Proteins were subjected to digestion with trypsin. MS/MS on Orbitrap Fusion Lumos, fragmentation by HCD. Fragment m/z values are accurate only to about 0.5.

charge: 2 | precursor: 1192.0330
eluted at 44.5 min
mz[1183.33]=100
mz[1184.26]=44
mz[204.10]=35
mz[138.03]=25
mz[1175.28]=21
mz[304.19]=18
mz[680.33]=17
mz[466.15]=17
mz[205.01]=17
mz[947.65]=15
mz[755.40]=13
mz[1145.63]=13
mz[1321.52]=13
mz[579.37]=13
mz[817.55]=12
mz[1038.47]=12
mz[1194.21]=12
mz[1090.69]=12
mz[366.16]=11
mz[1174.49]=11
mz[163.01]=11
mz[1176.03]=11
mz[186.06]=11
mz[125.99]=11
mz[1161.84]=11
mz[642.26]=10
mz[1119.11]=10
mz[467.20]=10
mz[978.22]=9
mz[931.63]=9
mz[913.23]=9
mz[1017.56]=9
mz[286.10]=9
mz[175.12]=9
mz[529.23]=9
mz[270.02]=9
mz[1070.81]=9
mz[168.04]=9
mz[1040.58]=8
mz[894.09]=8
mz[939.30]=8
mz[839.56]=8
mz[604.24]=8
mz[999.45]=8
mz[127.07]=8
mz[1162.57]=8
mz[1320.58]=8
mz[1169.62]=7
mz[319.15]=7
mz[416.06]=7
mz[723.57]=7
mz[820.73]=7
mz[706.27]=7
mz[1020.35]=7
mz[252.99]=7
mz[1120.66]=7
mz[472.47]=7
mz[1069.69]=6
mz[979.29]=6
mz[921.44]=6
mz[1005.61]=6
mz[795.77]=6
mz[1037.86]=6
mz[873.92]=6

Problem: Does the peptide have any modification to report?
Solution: No modifications to list.

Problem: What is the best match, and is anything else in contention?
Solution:
1. TCVADESAENCDKSLHTLFGDK - 95%

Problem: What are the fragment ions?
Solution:
b3-H2O: 286.10
b3: 304.19
y3: 319.15
y4: 466.15
y5: 579.37
y6: 680.33
b7: 706.27
y7: 817.55
y15^2+: 839.56
y16-H2O^2+: 873.92
y17^2+: 947.65
y9-H2O: 999.45
y9: 1017.56
b10: 1020.35
y19^2+: 1040.58
b21^2+: 1119.11
y10: 1145.63
precursor-H2O^2+: 1183.33

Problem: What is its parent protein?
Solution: Albumin (ALB, P02768), residues 76 to 97.

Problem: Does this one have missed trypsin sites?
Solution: 1 in total, after K13.

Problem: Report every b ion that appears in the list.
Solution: b3, b7, b10 and b21.